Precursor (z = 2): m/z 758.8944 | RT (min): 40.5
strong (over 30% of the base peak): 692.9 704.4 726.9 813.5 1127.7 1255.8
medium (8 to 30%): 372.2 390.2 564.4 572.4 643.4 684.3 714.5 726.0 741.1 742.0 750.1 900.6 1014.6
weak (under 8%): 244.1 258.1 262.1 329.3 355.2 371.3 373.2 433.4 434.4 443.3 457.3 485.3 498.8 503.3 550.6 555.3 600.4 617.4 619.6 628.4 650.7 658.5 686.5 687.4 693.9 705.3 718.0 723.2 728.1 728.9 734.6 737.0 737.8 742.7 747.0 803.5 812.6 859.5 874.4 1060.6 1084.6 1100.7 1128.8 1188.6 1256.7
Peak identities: y2-H2O at 244.1, y2 at 262.1, b1 at 329.3, y3-H2O at 372.2, y3 at 390.2, b2 at 457.3, y4 at 503.3, y5 at 617.4, b4 at 643.4, y6-NH3 at 687.4, y6 at 704.4, y6 isotope at 705.3, b5 at 714.5, precursor-H2O++ at 750.1, y7 at 803.5, b6 at 813.5, y8 at 874.4, b7 at 900.6, b8 at 1014.6, y10 at 1060.6, b9 at 1127.7, b9 isotope at 1128.8, y11 at 1188.6, b10 at 1255.8, b10 isotope at 1256.7
Assignment: [TMT6plex]-VQGEAVSNIQEN, confident, 99%
Modified residues: a TMT 6/10/11-plex tag on the N-terminus; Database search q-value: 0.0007; Peptide ends: one end was not made by the enzyme; Stretches of unproven order: G3-E4, E11-N12

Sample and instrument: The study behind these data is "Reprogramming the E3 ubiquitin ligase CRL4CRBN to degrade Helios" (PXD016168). Origin (species): Homo sapiens. Protein digestion was performed with trypsin. The mass spectrometer used was Orbitrap Fusion Lumos, with CID as the fragmentation method. The fragment scans are low resolution (about ±0.5 m/z).